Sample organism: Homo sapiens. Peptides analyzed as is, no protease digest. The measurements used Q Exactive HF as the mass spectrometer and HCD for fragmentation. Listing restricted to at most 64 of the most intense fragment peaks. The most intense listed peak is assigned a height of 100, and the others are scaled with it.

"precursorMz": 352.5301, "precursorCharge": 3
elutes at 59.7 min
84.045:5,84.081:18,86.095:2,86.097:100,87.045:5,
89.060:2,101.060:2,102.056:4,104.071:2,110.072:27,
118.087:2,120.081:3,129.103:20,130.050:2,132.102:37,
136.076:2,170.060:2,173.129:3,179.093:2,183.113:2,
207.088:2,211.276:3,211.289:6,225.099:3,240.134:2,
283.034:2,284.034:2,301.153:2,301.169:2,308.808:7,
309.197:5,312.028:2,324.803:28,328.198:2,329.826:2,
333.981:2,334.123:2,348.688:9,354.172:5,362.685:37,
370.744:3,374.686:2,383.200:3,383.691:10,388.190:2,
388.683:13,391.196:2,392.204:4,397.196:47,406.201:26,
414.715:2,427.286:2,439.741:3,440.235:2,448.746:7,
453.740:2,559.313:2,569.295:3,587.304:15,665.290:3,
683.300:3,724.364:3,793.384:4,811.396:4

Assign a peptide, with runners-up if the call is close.
KEESLHSIL
Posterior probability: 95%

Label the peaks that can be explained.
y1: 132.102
b5: 587.304
b6: 724.364
b6²⁺: 362.685
b7: 811.396
b7²⁺: 406.201
b2-H2O: 240.134
b5-H2O: 569.295
b6-NH3²⁺: 354.172
b7-H2O: 793.384
b7-H2O²⁺: 397.196
b8-H2O²⁺: 453.740
a5: 559.313
int HS-H2O: 207.088
int HS: 225.099
E-H2O immonium: 84.045
K-NH3 immonium: 84.081
L/I immonium: 86.097
E immonium: 102.056
H immonium: 110.072

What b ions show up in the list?
b5, b6 and b7.

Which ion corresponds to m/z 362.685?
The signal at m/z 362.685 corresponds to b6²⁺, namely the first 6 residues (KEESLH), charge 2+.